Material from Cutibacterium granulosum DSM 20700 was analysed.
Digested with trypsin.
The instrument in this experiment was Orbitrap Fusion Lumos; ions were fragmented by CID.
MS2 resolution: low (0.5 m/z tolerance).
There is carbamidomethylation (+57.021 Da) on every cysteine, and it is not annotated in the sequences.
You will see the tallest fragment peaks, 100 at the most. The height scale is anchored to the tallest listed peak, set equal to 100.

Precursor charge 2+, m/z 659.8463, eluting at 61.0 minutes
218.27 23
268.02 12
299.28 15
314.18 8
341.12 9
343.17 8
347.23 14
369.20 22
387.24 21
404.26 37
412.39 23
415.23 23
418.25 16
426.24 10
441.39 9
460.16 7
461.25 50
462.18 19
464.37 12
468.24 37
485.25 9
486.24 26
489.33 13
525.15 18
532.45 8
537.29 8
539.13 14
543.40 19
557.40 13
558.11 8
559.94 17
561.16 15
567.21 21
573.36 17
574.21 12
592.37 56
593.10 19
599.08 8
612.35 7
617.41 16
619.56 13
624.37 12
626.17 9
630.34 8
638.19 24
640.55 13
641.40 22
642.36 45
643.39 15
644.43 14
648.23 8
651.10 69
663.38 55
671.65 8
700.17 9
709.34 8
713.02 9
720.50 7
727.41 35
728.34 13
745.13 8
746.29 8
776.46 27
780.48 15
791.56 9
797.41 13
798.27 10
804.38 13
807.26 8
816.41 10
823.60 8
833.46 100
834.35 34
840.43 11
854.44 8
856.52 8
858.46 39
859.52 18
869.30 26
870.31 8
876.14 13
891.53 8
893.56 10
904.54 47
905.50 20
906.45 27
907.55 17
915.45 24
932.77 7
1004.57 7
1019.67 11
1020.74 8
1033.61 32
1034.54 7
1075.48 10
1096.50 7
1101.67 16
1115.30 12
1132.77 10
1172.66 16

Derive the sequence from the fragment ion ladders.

In neutral form, the 2+ precursor at m/z 659.8463 has a mass of 1317.678 Da.

For the y series, read from the C-terminus and start from water plus a proton (19.018):
y2 218.27: +199.25 = a gap consistent with A + K/Q
y3 404.26: +185.99 = W
y4 461.25: +56.99 = G
y5 592.37: +131.12 = M
y6 663.38: +71.01 = A
y7 776.46: +113.08 = L/I
y8 833.46: +57.00 = G
y9 904.54: +71.08 = A
y10 1033.61: +129.07 = E
Taking the last y ion from MH+ leaves 285.08 = a gap consistent with E + R, or V + W

b fragments, read from the N-terminus, starting with one proton (1.007):
b(n) 415.23: +414.22 = a gap, left open
b(n) 486.24: +71.01 = A
b(n) 727.41: +241.17 = a gap consistent with K/Q + L/I
b(n) 858.46: +131.05 = M
b(n) 915.45: +56.99 = G
b(n) 1172.66: +257.21 = a gap consistent with A + W, or C(+57.02) + P, or E + K/Q, or R + T
Difference between MH+ less water and the last b ion: 128.01 = K/Q

Across the two ladders, b 1172.66 to the complement of y 218.27: 71.24 = A

These steps get as far as (285.08 Da)EAGLAMGWA(K/Q), leaving the gaps open. Any L could be I.

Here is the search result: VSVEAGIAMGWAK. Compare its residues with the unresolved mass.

VSV accounts for the 285.08 gap (calc. 285.169).
Whole peptide: calculated 1317.675 Da, measured 1317.678.

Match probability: 99%
Peak identities:
| m/z | ion |
|---|---|
| 833.46 | y8 |
| 651.10 | parent-H2O^2 |
| 592.37 | y5 |
| 663.38 | y6 |
| 461.25 | y4 |
| 904.54 | y9 |
| 858.46 | b9 |
| 468.24 | b5-H2O |
| 404.26 | y3 |
| 727.41 | b8 |
| 834.35 | y8 M+1 |
| 1033.61 | y10 |
| 776.46 | y7 |
| 486.24 | b5 |
| 915.45 | b10 |
| 218.27 | y2 |
| 415.23 | b4 |
| 387.24 | a4 or y3-NH3 |
| 905.50 | y9 M+1 |
| 462.18 | y4 M+1 |
| 859.52 | b9 M+1 |
| 1172.66 | b12 |
| 728.34 | b8 M+1 |
| 840.43 | b9-H2O |
| 816.41 | y8-NH3 |
| 1034.54 | y10 M+1 |